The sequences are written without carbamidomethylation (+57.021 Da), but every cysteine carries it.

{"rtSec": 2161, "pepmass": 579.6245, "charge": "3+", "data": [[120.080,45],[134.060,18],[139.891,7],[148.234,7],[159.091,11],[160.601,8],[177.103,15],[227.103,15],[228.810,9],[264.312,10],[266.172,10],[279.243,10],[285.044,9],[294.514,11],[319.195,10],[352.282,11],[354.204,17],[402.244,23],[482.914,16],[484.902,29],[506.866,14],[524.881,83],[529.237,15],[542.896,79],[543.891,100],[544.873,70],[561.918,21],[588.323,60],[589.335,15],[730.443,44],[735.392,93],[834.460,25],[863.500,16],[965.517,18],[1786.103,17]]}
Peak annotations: y5 at 735.392, y4 at 588.323, imm(F) at 120.080, y6 at 834.460, y3 at 402.244, a2 at 177.103, b5-NH3 at 529.237, imm(W) at 159.091
Best hit: GFQNVPEMVFWNLR
Estimated probability: 90%
Formula: C81H117N21O20S
Monoisotopic mass: 1735.8504 Da
Mass error: +0.7 ppm
Share of listed intensity explained: 30%
Bond coverage: 4 of 13
Observed mass: 1735.852 Da
Order taken from the database: G1-M8, N12-R14

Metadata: The study sought Arabidopsis apoplastic proteases that cleave bacterial flagellin at the C-terminus of the flg22 epitope. Proteins secreted into submerged culture medium were separated by native two-dimensional electrophoresis, active gel pieces were found with a fluorescence-quenching substrate and identified by in-gel digestion proteomics. Flagellin digests made with medium from wild-type and subtilase mutant plants were compared, and the leaf apoplast proteome was compared with the submerged culture medium proteome. Experimental condition: organism: Arabidopsis thaliana; strain: Columbia; material: native 2D gel piece of submerged culture medium; genotype: wild type; medium: B5 liquid medium with 1% sucrose; extract: in-gel Lys-C/trypsin digest. Digestion enzyme: trypsin. The fragmentation method was HCD, and the measurements were made on Q Exactive.